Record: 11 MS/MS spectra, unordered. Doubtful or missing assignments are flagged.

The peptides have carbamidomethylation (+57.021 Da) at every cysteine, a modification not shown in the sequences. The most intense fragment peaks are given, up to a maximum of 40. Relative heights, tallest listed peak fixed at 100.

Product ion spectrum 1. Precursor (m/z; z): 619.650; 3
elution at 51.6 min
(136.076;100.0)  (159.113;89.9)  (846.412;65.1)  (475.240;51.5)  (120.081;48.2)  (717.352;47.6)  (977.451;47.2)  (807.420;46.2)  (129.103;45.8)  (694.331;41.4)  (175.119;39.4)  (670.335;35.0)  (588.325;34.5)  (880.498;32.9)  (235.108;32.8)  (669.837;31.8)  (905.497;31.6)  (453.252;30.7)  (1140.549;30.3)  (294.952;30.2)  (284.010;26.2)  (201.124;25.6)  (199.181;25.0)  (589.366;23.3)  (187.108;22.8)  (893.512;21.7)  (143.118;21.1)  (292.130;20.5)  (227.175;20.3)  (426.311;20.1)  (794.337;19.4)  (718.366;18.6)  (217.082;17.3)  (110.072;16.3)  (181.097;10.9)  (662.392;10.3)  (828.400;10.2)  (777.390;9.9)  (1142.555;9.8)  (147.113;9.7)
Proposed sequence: KAIIYQYMEEIYHR
Estimated probability: 0.99
Backbone bonds with an ion: 7 of 13; Observed mass: 1855.928 Da; Order not shown by the fragments: K1-I4, Q6-Y7, Y12-H13
Interpreted peaks: 175.12: y1, 475.24: y3, 588.33: y4, 846.41: y6, 977.45: y7, 426.31: b4, 589.37: b5, 880.50: b7, 828.40: y6-H2O, 110.07: immonium H, 136.08: immonium Y

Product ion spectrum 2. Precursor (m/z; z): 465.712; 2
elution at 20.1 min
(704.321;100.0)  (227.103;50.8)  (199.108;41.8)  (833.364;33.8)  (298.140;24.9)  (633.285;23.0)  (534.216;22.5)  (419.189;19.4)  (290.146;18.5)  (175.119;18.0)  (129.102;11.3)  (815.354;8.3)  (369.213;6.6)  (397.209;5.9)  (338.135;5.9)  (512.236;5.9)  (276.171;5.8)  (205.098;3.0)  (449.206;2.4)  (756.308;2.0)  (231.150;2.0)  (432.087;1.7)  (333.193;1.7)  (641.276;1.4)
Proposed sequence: PEAVDEDR
Estimated probability: 0.99
Backbone bonds with an ion: 7 of 7; Observed mass: 929.409 Da; Order not shown by the fragments: none
Interpreted peaks: 175.12: y1, 290.15: y2, 419.19: y3, 534.22: y4, 633.29: y5, 704.32: y6, 833.36: y7, 227.10: b2, 298.14: b3, 397.21: b4, 512.24: b5, 641.28: b6, 756.31: b7, 815.35: y7-H2O, 199.11: a2, 369.21: a4

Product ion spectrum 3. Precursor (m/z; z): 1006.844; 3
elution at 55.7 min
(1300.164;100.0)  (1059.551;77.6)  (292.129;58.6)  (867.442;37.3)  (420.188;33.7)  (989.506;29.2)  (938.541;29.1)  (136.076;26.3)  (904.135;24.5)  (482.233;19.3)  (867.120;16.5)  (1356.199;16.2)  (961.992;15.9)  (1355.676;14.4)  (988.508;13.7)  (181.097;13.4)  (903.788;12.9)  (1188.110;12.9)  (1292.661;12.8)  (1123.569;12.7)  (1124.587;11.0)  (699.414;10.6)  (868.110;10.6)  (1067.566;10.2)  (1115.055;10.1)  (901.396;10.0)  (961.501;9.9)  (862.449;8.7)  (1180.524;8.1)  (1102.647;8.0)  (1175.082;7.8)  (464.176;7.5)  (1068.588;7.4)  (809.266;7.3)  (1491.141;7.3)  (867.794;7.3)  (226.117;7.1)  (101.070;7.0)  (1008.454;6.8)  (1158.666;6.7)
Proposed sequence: YQQPQQQPVAQSYGGYKEPAAPVSIQR
Estimated probability: 0.90
Backbone bonds with an ion: 5 of 26; Observed mass: 3017.510 Da; Order not shown by the fragments: Y1-Q2, P4-Q7, P8-E18, P19-A21, P22-R27
Interpreted peaks: 699.41: y6, 938.54: y9, 1059.55: y20++, 1300.16: y24++, 292.13: b2, 420.19: b3, 1355.68: y25-NH3++, 226.12: internal QP, 482.23: internal QQPQ, 101.07: immonium Q, 136.08: immonium Y

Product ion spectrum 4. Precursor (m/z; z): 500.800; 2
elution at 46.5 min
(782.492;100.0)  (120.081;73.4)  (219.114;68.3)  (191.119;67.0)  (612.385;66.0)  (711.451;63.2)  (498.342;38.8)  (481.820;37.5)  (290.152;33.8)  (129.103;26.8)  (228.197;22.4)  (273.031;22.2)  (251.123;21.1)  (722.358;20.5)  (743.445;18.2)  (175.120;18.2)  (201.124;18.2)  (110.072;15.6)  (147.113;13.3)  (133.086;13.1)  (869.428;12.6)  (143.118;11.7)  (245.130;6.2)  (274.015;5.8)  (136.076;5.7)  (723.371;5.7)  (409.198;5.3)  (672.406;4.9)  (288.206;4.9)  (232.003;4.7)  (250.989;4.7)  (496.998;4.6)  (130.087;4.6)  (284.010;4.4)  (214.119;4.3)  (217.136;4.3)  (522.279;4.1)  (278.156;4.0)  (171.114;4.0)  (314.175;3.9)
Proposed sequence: AFAVNPLLR
Estimated probability: 0.90
Backbone bonds with an ion: 6 of 8; Observed mass: 999.585 Da; Order not shown by the fragments: A1-F2, P6-L7
Interpreted peaks: 175.12: y1, 288.21: y2, 498.34: y4, 612.39: y5, 711.45: y6, 782.49: y7, 219.11: b2, 290.15: b3, 191.12: a2, 143.12: internal AV-CO, 171.11: internal AV, 214.12: internal VN, 120.08: immonium F

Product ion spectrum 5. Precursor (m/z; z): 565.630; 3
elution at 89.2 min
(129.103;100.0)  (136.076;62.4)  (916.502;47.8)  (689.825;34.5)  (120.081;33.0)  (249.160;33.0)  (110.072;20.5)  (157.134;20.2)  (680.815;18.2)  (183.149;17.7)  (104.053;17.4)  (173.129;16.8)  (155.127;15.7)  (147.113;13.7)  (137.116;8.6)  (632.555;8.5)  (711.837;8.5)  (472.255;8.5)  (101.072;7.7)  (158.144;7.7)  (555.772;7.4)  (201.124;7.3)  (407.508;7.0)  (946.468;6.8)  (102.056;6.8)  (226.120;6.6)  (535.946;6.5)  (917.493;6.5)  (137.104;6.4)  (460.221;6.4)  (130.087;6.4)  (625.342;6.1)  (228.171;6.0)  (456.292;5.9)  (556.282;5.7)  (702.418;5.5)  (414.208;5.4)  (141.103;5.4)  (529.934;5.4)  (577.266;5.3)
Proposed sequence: YLGCREQLRKN(+0.98)EK
Estimated probability: 0.20
Next best: YLGCREQ(+0.98)LRKNEK (prob. 0.20); YLGCREQLRKNEK as its M+1 isotope (prob. 0.15)
Observed mass: 1693.868 Da
Interpreted peaks (best match): 147.11: y1, 129.10: y1-H2O, 130.09: y1-NH3, 249.16: a2, 101.07: immonium Q, 102.06: immonium E, 136.08: immonium Y

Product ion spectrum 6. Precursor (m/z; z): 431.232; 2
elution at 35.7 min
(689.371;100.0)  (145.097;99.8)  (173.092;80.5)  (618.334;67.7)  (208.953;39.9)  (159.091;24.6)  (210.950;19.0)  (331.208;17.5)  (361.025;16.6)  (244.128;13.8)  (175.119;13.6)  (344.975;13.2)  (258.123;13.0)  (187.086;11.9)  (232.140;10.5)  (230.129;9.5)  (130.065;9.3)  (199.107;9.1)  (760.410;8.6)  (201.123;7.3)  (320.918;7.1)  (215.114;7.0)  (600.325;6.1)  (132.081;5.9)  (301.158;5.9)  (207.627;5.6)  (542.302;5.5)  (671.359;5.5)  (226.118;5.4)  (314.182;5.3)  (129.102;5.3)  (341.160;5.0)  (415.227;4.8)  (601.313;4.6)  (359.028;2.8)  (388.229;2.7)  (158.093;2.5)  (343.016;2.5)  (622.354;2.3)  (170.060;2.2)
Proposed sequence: TAAWTVGR
Estimated probability: 0.99
Backbone bonds with an ion: 6 of 7; Observed mass: 860.449 Da; Order not shown by the fragments: W4-T5
Interpreted peaks: 175.12: y1, 232.14: y2, 331.21: y3, 618.33: y5, 689.37: y6, 760.41: y7, 173.09: b2, 244.13: b3, 158.09: y1-NH3, 215.11: y2-NH3, 314.18: y3-NH3, 415.23: y4-NH3, 207.63: y4-H2O++, 600.33: y5-H2O, 601.31: y5-NH3, 301.16: y5-NH3++, 671.36: y6-H2O, 226.12: b3-H2O, 145.10: a2, 201.12: internal TV, 230.13: internal AW-CO, 258.12: internal AW, 159.09: immonium W

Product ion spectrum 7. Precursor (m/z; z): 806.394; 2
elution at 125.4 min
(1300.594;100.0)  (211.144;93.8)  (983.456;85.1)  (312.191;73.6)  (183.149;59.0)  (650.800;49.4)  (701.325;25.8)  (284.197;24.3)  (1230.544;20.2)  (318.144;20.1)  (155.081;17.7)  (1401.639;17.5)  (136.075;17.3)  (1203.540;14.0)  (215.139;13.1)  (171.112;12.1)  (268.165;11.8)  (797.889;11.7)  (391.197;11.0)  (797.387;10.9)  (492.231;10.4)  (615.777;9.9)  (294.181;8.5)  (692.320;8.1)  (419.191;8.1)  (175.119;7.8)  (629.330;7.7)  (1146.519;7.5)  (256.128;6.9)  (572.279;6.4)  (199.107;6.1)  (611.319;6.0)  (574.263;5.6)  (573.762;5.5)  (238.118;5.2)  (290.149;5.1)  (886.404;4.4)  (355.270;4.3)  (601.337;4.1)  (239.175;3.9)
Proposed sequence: PLTPGYPANEYAYR
Estimated probability: 0.99
Backbone bonds with an ion: 9 of 13; Observed mass: 1610.773 Da; Order not shown by the fragments: P1-L2, A8-N9, Y11-Y13
Interpreted peaks: 175.12: y1, 572.28: y4, 701.33: y5, 886.40: y7, 983.46: y8, 492.23: y8++, 1146.52: y9, 573.76: y9++, 1203.54: y10, 1300.59: y11, 650.80: y11++, 1401.64: y12, 211.14: b2, 312.19: b3, 629.33: b6, 692.32: y12-H2O++, 294.18: b3-H2O, 611.32: b6-H2O, 183.15: a2, 284.20: a3, 601.34: a6, 797.39: precursor-H2O++, 155.08: internal PG, 171.11: internal TP-CO, 199.11: internal TP, 215.14: internal LT, 238.12: internal TPG-H2O, 256.13: internal TPG, 318.14: internal PGY, 419.19: internal TPGY, 136.08: immonium Y, 574.26: y9++ isotope, 797.89: precursor-H2O++ isotope

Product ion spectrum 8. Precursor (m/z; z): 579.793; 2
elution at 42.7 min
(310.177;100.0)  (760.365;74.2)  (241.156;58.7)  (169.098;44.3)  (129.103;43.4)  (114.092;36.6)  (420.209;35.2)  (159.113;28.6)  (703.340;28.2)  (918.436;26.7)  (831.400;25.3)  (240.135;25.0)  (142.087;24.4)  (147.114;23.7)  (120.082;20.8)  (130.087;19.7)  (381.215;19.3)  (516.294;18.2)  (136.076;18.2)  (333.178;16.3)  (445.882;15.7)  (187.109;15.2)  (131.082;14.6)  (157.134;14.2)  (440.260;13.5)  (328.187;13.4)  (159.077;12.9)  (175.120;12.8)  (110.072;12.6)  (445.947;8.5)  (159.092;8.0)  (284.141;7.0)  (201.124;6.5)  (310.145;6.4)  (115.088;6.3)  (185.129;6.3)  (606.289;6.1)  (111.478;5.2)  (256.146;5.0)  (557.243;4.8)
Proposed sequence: (+42.01)-VVSAGPWSGEK
Estimated probability: 0.99
Backbone bonds with an ion: 9 of 10; Observed mass: 1157.571 Da; Order not shown by the fragments: G9-E10
Interpreted peaks: 147.11: y1, 333.18: y3, 420.21: y4, 606.29: y5, 703.34: y6, 760.37: y7, 831.40: y8, 918.44: y9, 142.09: b1, 241.16: b2, 328.19: b3, 129.10: y1-H2O, 130.09: y1-NH3, 310.18: b3-H2O, 381.22: b4-H2O, 114.09: a1, 131.08: internal SA-CO, 159.08: internal SA, 159.11: internal VS-CO, 169.10: internal VS-H2O, 187.11: internal VS, 256.15: internal PW-CO, 284.14: internal PW, 159.09: immonium W

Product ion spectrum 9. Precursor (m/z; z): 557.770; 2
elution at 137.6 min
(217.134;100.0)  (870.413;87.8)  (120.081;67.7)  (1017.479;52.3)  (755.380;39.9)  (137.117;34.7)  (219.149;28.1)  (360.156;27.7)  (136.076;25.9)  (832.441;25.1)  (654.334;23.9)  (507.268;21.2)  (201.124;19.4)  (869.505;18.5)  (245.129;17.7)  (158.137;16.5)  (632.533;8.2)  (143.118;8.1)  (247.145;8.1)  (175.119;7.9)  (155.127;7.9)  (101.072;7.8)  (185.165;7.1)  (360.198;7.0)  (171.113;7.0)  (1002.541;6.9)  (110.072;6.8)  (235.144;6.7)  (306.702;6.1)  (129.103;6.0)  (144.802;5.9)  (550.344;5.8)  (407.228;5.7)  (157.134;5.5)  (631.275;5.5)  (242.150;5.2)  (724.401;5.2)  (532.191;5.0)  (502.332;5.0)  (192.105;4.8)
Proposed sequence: PFDTFFGQR
Estimated probability: 0.99
Backbone bonds with an ion: 7 of 8; Observed mass: 1113.525 Da; Order not shown by the fragments: G7-Q8
Interpreted peaks: 175.12: y1, 360.20: y3, 507.27: y4, 654.33: y5, 755.38: y6, 870.41: y7, 1017.48: y8, 245.13: b2, 360.16: b3, 217.13: a2, 101.07: immonium Q, 120.08: immonium F

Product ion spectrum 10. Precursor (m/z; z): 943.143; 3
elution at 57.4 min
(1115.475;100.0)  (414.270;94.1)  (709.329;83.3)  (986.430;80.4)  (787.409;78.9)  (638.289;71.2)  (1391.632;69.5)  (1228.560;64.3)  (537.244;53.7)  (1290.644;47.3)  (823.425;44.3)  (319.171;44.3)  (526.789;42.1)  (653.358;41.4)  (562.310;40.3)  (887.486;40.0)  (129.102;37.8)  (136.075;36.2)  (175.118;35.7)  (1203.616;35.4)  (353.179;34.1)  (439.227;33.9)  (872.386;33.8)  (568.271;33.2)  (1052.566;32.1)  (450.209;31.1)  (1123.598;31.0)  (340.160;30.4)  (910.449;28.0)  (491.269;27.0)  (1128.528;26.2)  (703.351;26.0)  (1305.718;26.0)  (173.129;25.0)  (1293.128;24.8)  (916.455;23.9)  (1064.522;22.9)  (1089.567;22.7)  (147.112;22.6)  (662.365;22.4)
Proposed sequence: KSVVPGGGAVEAALSIYLENYATSMGSR
Estimated probability: 0.99
Backbone bonds with an ion: 16 of 27; Observed mass: 2826.407 Da; Order not shown by the fragments: K1-V4, P5-E11, L14-S15, G26-S27
Interpreted peaks: 175.12: y1, 319.17: y3, 450.21: y4, 537.24: y5, 638.29: y6, 709.33: y7, 872.39: y8, 986.43: y9, 1115.48: y10, 1228.56: y11, 1391.63: y12, 414.27: b4, 491.27: b11++, 1052.57: b12, 526.79: b12++, 1123.60: b13, 562.31: b13++, 662.37: b15++, 1064.52: y20-H2O++, 1305.72: b15-H2O, 653.36: b15-H2O++, 340.16: internal PGGGA, 439.23: internal PGGGAV, 136.08: immonium Y

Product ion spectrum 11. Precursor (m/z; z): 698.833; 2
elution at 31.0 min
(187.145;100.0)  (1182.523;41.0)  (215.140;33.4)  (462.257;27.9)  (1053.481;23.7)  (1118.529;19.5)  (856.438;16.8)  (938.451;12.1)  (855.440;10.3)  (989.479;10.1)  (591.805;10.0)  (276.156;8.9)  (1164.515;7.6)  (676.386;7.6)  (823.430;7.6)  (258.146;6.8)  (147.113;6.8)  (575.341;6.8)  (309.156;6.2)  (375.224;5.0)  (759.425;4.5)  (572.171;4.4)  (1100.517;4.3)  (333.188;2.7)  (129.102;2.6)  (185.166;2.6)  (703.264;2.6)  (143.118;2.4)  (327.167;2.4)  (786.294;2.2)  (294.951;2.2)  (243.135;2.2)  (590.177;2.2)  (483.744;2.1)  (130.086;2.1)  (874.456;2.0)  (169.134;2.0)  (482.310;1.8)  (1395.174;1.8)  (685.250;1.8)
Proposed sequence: TLEDDM(+15.99)TISVEK
Estimated probability: 0.99
Backbone bonds with an ion: 10 of 11; Observed mass: 1395.651 Da; Order not shown by the fragments: T1-L2
Interpreted peaks: 147.11: y1, 276.16: y2, 375.22: y3, 462.26: y4, 575.34: y5, 676.39: y6, 823.43: y7, 938.45: y8, 1053.48: y9, 1182.52: y10, 215.14: b2, 129.10: y1-H2O, 130.09: y1-NH3, 258.15: y2-H2O, 759.43: y7-CH4SO, 874.46: y8-CH4SO, 989.48: y9-CH4SO, 1118.53: y10-CH4SO, 1164.52: y10-H2O, 703.26: b6-H2O, 187.15: a2, 243.14: internal LE

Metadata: Organism(s): Homo sapiens. Dissociation method: HCD.